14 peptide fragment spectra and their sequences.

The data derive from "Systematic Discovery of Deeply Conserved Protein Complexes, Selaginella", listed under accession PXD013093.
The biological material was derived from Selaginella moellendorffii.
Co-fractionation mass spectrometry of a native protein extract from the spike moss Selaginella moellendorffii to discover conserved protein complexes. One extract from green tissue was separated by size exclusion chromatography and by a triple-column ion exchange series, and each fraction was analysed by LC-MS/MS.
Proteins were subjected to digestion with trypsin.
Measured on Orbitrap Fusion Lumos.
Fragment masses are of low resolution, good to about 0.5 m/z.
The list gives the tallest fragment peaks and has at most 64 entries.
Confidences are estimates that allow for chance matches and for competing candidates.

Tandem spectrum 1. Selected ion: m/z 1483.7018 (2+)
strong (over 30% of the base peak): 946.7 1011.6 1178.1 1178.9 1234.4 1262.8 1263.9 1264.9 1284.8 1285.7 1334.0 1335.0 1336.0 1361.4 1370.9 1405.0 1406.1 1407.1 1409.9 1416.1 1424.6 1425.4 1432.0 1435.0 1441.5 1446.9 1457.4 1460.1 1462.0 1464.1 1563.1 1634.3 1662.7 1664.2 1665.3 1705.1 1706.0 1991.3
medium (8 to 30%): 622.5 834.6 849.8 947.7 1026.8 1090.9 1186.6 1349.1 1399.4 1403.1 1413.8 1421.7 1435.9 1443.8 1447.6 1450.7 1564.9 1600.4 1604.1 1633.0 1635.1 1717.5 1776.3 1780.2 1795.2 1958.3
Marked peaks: 622.5 is y5, 849.8 is y7, 1090.9 is y9, 1262.8 is y11, 1334.0 is y12, 1462.0 is y14, 1563.1 is y15, 1664.2 is y16, 1795.2 is y17, 1234.4 is y23^2+, 946.7 is b9, 1705.1 is b17, 1405.0 is y13 or b13, 947.7 is b9 13C, 1263.9 is y11 13C, 1706.0 is b17 13C
Best candidate: AAEEVIFGEPEMTTGAAGDLQQVTQM[Oxidation]AR
Confidence: 0.90
Other possibilities: nothing close
Modified residues: oxidation on M26; Molecular formula: C124H200N34O46S2; Error: +3.1 ppm; Backbone bonds with an ion: 11 of 27; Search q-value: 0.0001

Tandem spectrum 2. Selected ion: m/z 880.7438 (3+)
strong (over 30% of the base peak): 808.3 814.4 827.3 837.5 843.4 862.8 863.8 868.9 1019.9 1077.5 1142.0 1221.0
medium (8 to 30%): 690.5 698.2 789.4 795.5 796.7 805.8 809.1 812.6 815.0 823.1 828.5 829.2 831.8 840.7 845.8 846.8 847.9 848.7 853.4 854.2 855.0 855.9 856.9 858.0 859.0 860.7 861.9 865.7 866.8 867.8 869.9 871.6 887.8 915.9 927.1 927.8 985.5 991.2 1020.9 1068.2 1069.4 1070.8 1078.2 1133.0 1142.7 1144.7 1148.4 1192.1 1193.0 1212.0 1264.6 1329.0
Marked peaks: 827.3 is y14^2+, 927.1 is y16^2+, 991.2 is y17^2+, 1019.9 is y18^2+, 1077.5 is y19^2+, 1192.1 is y21^2+, 1221.0 is y22^2+, 814.4 is y22^3+, 843.4 is y23^3+
Best candidate: LSGTEDGQTVEEYESKPTDIDQAK
Confidence: 0.99
Other possibilities: nothing close
Modified residues: none; Molecular formula: C110H174N28O47; Error: +0.4 ppm; Backbone bonds with an ion: 8 of 23; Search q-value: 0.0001

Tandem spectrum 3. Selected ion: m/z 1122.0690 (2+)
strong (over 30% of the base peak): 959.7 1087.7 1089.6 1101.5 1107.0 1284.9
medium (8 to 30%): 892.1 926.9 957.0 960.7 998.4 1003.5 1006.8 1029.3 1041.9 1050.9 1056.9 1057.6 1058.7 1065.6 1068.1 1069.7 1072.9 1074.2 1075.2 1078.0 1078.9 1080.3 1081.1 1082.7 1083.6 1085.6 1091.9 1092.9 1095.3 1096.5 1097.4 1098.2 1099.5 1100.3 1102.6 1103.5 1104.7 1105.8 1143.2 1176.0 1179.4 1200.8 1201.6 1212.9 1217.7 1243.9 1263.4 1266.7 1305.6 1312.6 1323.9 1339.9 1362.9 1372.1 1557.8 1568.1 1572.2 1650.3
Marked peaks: 959.7 is y9, 1058.7 is y10, 1243.9 is y12, 1284.9 is b13, 1568.1 is b16, 960.7 is y9 13C
Best candidate: LEVSSGVAEQGQVPSVTTQGNR
Confidence: 0.90
Other possibilities: nothing close
Modified residues: none; Molecular formula: C92H155N29O36; Error: +2.0 ppm; Backbone bonds with an ion: 4 of 21; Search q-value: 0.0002

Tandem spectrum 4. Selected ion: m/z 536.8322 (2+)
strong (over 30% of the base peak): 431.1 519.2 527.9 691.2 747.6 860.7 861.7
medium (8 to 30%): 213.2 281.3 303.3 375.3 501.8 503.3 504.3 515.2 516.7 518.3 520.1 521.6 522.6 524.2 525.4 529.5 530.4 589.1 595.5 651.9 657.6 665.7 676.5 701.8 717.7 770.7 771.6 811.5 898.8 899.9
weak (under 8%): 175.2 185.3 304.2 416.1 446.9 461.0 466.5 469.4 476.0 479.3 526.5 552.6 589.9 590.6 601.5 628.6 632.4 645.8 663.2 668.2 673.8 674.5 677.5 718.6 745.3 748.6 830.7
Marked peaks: 175.2 is y1, 303.3 is y2, 529.5 is y4, 676.5 is y5, 747.6 is y6, 860.7 is y7, 431.1 is y7^2+, 213.2 is b2, 657.6 is b6, 770.7 is b7, 898.8 is b8, 185.3 is a2, 527.9 is parent-H2O^2+, 530.4 is y4 13C, 748.6 is y6 13C, 771.6 is b7 13C, 861.7 is y7 13C, 899.9 is b8 13C
Best candidate: VILAM[Oxidation]ILQR
Confidence: 0.99
Other possibilities: nothing close
Modified residues: oxidation on M5; Molecular formula: C48H89N13O12S; Error: +2.2 ppm; Backbone bonds with an ion: 7 of 8; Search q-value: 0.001

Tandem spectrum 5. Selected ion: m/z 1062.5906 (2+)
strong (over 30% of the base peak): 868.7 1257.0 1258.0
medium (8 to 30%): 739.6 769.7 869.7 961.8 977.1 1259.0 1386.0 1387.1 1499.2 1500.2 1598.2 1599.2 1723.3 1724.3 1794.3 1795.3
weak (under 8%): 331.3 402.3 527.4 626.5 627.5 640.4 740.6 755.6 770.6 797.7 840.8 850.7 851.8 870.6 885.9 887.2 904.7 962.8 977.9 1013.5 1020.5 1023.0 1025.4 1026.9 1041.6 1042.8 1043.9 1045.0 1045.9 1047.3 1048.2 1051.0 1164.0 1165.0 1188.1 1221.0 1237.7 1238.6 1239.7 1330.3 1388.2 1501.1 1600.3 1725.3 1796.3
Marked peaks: 904.7 is y9, 961.8 is y10, 1257.0 is y13, 1386.0 is y14, 1499.2 is y15, 1598.2 is y16, 527.4 is b6, 626.5 is b7, 739.6 is b8, 868.7 is b9, 1164.0 is b12, 1221.0 is b13, 1723.3 is b18, 1794.3 is b19, 850.7 is b9-H2O, 840.8 is a9, 627.5 is b7 13C, 740.6 is b8 13C, 869.7 is b9 13C, 962.8 is y10 13C, 1258.0 is y13 13C, 1387.1 is y14 13C, 1500.2 is y15 13C, 1599.2 is y16 13C, 1724.3 is b18 13C, 1795.3 is b19 13C
Best candidate: GEVAAVVLEPVVGNAGFIAPSK
Confidence: 0.90
Other possibilities: nothing close
Modified residues: none; Molecular formula: C97H158N24O29; Error: +1.9 ppm; Backbone bonds with an ion: 8 of 21; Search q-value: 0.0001

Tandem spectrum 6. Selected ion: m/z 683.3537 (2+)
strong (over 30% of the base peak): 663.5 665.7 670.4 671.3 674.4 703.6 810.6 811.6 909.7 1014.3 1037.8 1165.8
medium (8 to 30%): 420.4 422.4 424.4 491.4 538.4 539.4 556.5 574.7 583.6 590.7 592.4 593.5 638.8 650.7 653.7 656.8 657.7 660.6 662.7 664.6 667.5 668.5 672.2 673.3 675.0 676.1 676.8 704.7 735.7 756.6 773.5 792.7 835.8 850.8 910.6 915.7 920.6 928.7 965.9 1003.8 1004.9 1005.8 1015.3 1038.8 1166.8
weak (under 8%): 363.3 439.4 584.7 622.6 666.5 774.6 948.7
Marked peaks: 363.3 is y3, 420.4 is y4, 491.4 is y5, 592.4 is y6, 663.5 is y7, 810.6 is y8, 909.7 is y9, 1037.8 is y10, 1165.8 is y12, 583.6 is y12^2+, 556.5 is b6, 703.6 is b7, 774.6 is b8, 1003.8 is b11, 439.4 is b5-H2O, 538.4 is b6-H2O, 756.6 is b8-H2O, 928.7 is b10-H2O, 674.4 is parent-H2O^2+, 664.6 is y7 13C, 704.7 is b7 13C, 811.6 is y8 13C, 910.6 is y9 13C, 1038.8 is y10 13C, 1166.8 is y12 13C
Best candidate: SIGAQVFATAGSEK
Confidence: 0.99
Other possibilities: nothing close
Modified residues: none; Molecular formula: C59H96N16O21; Error: -0.5 ppm; Backbone bonds with an ion: 9 of 13; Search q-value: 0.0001

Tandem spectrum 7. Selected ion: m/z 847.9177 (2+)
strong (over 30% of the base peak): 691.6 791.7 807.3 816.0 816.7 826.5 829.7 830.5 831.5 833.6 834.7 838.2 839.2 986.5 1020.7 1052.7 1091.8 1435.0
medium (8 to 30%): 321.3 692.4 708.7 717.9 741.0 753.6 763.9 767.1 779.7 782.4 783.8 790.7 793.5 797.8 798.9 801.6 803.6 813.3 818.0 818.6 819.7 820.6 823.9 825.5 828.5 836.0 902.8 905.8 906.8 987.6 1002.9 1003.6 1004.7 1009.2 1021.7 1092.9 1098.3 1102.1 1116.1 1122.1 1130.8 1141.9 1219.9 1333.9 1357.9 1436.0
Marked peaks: 321.3 is y3, 691.6 is y7, 905.8 is y9, 1020.7 is y10, 1091.8 is y11, 1219.9 is y12, 1333.9 is y13, 1435.0 is y14, 791.7 is y15^2+, 1004.7 is b9, 1130.8 is b11-H2O, 1357.9 is b13-NH3, 790.7 is y8 or b7, 839.2 is parent-H2O^2+, 906.8 is y9 13C, 1021.7 is y10 13C, 1092.9 is y11 13C, 1436.0 is y14 13C
Best candidate: IM[Oxidation]TNQADDVGSLISSK
Confidence: 0.99
Other possibilities: nothing close
Modified residues: oxidation on M2; Molecular formula: C69H119N19O28S; Error: +0.9 ppm; Backbone bonds with an ion: 9 of 15; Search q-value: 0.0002

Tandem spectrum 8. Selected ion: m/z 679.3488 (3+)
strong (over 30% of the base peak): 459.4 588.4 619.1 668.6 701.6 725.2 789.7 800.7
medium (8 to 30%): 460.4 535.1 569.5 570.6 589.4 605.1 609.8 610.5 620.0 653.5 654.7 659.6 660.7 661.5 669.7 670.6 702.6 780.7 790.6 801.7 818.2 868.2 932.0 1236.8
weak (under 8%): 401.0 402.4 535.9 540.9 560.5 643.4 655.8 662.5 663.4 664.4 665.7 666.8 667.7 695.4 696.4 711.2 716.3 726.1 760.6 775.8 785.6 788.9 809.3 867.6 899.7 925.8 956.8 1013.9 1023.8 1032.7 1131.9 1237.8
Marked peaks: 402.4 is y3, 459.4 is y4, 588.4 is y5, 701.6 is y6, 800.7 is y7, 401.0 is y7^2+, 899.7 is y8, 956.8 is y9, 1023.8 is b10, 540.9 is b11^2+, 569.5 is b12^2+, 1236.8 is b13, 619.1 is b13^2+, 668.6 is b14^2+, 725.2 is b15^2+, 789.7 is b16^2+, 818.2 is b17^2+, 661.5 is b7-H2O, 659.6 is b14-H2O^2+, 780.7 is b16-H2O^2+, 460.4 is y4 13C, 589.4 is y5 13C, 702.6 is y6 13C, 801.7 is y7 13C, 1237.8 is b13 13C
Best candidate: AGVGQHEASWGGVVIEGVQR
Confidence: 0.99
Other possibilities: nothing close
Modified residues: none; Molecular formula: C88H138N28O28; Error: +0.5 ppm; Backbone bonds with an ion: 8 of 19; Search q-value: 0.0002

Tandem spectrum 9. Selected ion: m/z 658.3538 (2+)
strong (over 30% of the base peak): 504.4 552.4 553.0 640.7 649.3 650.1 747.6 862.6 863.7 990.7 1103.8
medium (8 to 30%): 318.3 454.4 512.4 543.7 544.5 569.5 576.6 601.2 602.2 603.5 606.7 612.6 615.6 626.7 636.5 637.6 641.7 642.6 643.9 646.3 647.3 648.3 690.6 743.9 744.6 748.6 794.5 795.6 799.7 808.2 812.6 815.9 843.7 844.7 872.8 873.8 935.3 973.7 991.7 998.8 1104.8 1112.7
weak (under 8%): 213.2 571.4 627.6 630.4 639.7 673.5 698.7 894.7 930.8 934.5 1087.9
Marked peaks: 318.3 is y3, 504.4 is y4, 603.5 is y5, 690.6 is y6, 747.6 is y7, 862.6 is y8, 990.7 is y9, 1103.8 is y10, 602.2 is y11^2+, 213.2 is b2, 454.4 is b4, 569.5 is b5, 812.6 is b8, 998.8 is b9, 1112.7 is b10, 673.5 is y6-NH3, 552.4 is y10^2+ or b5-NH3, 649.3 is parent-H2O^2+, 748.6 is y7 13C, 863.7 is y8 13C, 991.7 is y9 13C, 1104.8 is y10 13C
Best candidate: LVLQDGSVWNGK
Confidence: 0.99
Other possibilities: nothing close
Modified residues: none; Molecular formula: C59H94N16O18; Error: -0.1 ppm; Backbone bonds with an ion: 10 of 11; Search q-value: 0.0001

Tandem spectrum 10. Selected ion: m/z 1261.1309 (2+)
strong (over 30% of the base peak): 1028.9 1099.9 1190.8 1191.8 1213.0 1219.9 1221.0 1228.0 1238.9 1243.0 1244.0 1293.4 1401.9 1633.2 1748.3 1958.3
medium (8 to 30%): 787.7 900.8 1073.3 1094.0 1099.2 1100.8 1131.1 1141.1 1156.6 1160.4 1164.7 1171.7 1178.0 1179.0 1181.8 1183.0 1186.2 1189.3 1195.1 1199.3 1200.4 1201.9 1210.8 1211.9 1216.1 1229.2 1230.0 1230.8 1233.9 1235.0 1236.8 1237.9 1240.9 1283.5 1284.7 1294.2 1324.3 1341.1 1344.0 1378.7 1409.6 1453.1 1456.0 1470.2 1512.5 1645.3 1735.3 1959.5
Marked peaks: 787.7 is y7, 900.8 is y8, 1028.9 is y9, 1099.9 is y10, 1213.0 is y11, 1341.1 is y12, 1470.2 is y13, 1633.2 is y14, 1748.3 is y15, 1958.3 is y17, 1181.8 is b10, 1100.8 is y10 13C
Best candidate: M[Oxidation]SSLEPIDYEQIAQLLEGLAER
Confidence: 0.99
Other possibilities: nothing close
Modified residues: oxidation on M1; Molecular formula: C109H177N27O39S; Error: +2.2 ppm; Backbone bonds with an ion: 10 of 21; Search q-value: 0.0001

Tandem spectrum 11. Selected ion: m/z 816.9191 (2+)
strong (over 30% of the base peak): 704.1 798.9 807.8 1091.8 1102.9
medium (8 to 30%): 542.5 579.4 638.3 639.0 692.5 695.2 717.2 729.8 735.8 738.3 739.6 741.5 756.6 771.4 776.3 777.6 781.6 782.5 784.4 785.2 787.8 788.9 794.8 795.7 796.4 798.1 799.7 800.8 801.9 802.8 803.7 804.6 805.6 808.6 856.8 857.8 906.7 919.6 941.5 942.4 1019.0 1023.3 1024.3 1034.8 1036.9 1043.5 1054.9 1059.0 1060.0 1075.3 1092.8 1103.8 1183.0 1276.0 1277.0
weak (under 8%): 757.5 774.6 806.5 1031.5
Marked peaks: 579.4 is y4, 692.5 is y5, 919.6 is y7, 1034.8 is y8, 1091.8 is y9, 704.1 is y12^2+, 542.5 is b5, 1054.9 is b10, 1183.0 is b11, 795.7 is b8-H2O, 807.8 is parent-H2O^2+, 1092.8 is y9 13C
Best candidate: ILTDVGDVQIQEM[Oxidation]R
Confidence: 0.99
Other possibilities: nothing close
Modified residues: oxidation on M13; Molecular formula: C68H117N19O25S; Error: +2.9 ppm; Backbone bonds with an ion: 7 of 13; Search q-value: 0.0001

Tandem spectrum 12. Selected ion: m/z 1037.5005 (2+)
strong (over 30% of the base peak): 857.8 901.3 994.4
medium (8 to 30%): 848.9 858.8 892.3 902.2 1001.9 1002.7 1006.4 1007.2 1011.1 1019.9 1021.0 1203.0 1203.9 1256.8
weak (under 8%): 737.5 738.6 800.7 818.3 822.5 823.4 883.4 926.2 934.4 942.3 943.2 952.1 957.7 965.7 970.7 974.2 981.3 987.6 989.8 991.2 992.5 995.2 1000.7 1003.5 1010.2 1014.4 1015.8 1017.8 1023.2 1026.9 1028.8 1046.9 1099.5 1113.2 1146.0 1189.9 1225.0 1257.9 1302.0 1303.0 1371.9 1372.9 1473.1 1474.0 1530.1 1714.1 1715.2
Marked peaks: 1099.5 is b11-H2O, 901.3 is a9
Best candidate: NETSPEDVGGMNAAAGILTAR
Confidence: 0.90
Other possibilities: nothing close
Modified residues: none; Molecular formula: C84H140N26O33S; Error: +3.3 ppm; Backbone bonds with an ion: 0 of 20; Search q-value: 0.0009

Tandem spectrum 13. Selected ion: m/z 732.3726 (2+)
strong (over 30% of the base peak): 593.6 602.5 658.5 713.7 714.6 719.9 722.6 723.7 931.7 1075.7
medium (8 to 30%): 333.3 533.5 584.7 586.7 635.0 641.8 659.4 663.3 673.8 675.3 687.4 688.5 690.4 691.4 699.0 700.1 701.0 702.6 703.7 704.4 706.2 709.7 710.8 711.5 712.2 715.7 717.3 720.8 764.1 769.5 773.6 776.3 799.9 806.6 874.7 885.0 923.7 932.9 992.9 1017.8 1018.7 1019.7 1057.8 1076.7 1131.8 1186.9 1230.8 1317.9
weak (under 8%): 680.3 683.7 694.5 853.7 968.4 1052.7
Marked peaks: 333.3 is y3, 658.5 is y6, 773.6 is y7, 874.7 is y8, 931.7 is y9, 1018.7 is y10, 1075.7 is y11, 602.5 is y12^2+, 533.5 is b5, 806.6 is b8, 1131.8 is b11, 1230.8 is b12, 1317.9 is b13, 593.6 is y12-H2O^2+, 723.7 is parent-H2O^2+, 659.4 is y6 13C, 1019.7 is y10 13C, 1076.7 is y11 13C
Best candidate: FLQGSGTDPIDVSK
Confidence: 0.99
Other possibilities: nothing close
Modified residues: none; Molecular formula: C64H102N16O23; Error: +0.2 ppm; Backbone bonds with an ion: 10 of 13; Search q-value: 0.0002

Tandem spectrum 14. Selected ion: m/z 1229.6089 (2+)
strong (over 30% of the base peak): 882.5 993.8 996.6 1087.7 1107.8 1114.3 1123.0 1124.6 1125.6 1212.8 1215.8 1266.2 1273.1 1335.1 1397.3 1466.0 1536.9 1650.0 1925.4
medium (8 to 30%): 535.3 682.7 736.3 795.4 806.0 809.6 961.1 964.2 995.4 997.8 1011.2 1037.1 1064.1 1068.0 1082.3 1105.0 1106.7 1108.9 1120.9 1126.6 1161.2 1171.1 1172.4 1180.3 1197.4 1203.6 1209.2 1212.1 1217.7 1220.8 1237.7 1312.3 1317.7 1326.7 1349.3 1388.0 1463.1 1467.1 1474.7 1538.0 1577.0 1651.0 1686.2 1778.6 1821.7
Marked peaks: 795.4 is y6, 882.5 is y7, 996.6 is y8, 1124.6 is y9, 1237.7 is y10, 1466.0 is y12, 1536.9 is y13, 1650.0 is y14, 1123.0 is y20^2+, 1172.4 is y21^2+, 809.6 is b8, 993.8 is b10, 1335.1 is b13, 1463.1 is b14, 1577.0 is b15, 1925.4 is b18, 1106.7 is y9-H2O, 1125.6 is y9 13C, 1467.1 is y12 13C, 1538.0 is y13 13C, 1651.0 is y14 13C
Best candidate: DVPVAVDILADILQNSNFDEDR
Confidence: 0.99
Other possibilities: nothing close
Modified residues: none; Molecular formula: C106H168N28O39; Error: +0.4 ppm; Backbone bonds with an ion: 11 of 21; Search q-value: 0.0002